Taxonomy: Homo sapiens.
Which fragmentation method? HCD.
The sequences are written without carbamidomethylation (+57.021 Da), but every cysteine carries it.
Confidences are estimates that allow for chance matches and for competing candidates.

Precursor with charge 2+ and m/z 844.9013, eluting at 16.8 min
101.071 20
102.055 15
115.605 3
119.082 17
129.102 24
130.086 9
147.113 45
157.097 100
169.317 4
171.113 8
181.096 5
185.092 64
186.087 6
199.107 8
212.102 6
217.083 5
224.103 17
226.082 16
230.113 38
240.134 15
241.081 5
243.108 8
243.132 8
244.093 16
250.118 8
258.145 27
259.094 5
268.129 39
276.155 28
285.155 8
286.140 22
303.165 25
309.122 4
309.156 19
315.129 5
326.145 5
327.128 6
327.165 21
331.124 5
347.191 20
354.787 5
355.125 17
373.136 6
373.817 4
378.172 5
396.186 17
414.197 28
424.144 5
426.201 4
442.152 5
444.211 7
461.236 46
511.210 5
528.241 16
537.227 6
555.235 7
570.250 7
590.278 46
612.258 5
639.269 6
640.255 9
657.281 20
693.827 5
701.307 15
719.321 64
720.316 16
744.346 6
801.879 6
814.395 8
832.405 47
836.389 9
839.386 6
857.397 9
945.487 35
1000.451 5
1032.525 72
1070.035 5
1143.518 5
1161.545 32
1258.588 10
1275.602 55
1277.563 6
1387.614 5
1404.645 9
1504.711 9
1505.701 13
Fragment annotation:
- 147.11: y_1
- 276.16: y_2
- 347.19: y_3
- 461.24: y_4
- 590.28: y_5
- 719.32: y_6
- 832.41: y_7
- 945.49: y_8
- 1032.53: y_9
- 1275.60: y_11
- 1504.71: y_13
- 185.09: b_2
- 286.14: b_3
- 414.20: b_4
- 528.24: b_5
- 657.28: b_6
- 857.40: b_8
- 129.10: y_1-18
- 130.09: y_1-17
- 444.21: y_4-17
- 701.31: y_6-18
- 814.40: y_7-18
- 1258.59: y_11-17
- 693.83: y_12-17^2
- 744.35: y_13-17^2
- 268.13: b_3-18
- 396.19: b_4-18
- 511.21: b_5-17
- 639.27: b_6-18
- 640.26: b_6-17
- 839.39: b_8-18
- 157.10: a_2
- 258.15: a_3
- 836.39: precursor-17^2
- 171.11: int PT-28
- 181.10: int PT-18
- 186.09: int NA
- 199.11: int PT
- 212.10: int TQ-18
- 217.08: int ES
- 226.08: int NE-18
- 230.11: int TQ
- 241.08: int EE-18
- 243.11: int QN
- 243.13: int LE
- 244.09: int NE
- 259.09: int EE
- 309.16: int PTQ-18
- 315.13: int ENA
- 327.17: int PTQ
- 331.12: int NES
- 355.13: int EEN-18
- 373.14: int EEN
- 570.25: int PTQNE
- 101.07: immonium Q
- 102.06: immonium E
- 1505.70: y_13 iso1
Call: SPTQNESLLEENAEK (confidence 99%)
PTMs: none | Theoretical neutral mass: 1687.7901 Da | Mass error: -1.2 ppm | Bond coverage: 13 of 14 | Organism: Homo sapiens | Precursor neutral mass: 1687.788 Da | Residues the ladder does not order: S1-P2